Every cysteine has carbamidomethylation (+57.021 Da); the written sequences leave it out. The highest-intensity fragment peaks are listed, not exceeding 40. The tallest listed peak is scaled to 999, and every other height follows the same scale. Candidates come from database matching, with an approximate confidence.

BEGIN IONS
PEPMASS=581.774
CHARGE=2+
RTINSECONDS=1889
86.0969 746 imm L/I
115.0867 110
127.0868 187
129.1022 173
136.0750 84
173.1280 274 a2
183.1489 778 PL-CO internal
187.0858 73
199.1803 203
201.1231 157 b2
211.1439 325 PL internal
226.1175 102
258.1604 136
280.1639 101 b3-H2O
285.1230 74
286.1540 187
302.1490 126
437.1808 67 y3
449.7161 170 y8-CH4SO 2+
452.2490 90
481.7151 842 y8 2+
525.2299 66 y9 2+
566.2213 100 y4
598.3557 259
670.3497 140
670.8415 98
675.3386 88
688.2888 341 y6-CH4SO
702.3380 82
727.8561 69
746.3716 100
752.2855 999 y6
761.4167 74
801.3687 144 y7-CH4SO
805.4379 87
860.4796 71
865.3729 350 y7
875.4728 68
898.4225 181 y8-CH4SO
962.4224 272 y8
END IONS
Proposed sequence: LSPLGEEM(ox)RD
Confidence in the match: secure, 99%
Mods: oxidation on M8 | Elemental formula: C47H79N13O19S | Backbone bonds with an ion: 6 of 9 | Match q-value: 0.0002 | From protein: Apolipoprotein A-I (APOA1, P02647) | Organism: Homo sapiens | Precursor neutral mass: 1161.533 Da | Order not shown by the fragments: G5-E6, M8-D10

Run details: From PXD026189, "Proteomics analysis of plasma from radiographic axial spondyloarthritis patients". The sample comes from Homo sapiens. Experimental condition: material: depleted plasma; treatment: adalimumab; clinical group: axial spondyloarthritis, responder. Proteins were cut into peptides with trypsin. Analysis was carried out on Q Exactive HF.